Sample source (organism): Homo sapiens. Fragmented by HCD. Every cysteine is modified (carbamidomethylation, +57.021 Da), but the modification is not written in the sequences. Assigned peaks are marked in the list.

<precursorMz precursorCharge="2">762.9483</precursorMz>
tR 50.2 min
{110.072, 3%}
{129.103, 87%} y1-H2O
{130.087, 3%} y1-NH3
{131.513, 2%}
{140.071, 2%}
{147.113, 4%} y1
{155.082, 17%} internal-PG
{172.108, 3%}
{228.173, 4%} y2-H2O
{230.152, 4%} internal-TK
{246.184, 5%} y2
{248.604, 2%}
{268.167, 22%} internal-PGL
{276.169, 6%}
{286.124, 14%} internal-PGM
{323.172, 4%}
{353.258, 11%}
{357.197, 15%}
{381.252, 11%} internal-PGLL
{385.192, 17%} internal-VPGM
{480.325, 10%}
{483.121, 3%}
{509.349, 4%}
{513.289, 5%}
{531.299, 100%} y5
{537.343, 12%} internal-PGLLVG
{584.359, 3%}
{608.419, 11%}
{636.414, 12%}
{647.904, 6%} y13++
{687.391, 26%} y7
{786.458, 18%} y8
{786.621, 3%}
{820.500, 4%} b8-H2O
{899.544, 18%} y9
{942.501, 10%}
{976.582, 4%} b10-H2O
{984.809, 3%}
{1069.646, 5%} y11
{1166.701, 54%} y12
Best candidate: ETKPGLLVGVPGMVK - near certain
PTMs: none; Elemental formula: C69H121N17O19S; Precursor mass error: +4.9 ppm; Intensity explained: 80%; Backbone bonds with an ion: 9 of 14; Protein: Glutathione hydrolase 7 (GGT7, Q9UJ14); Species: Homo sapiens; Observed mass: 1523.882 Da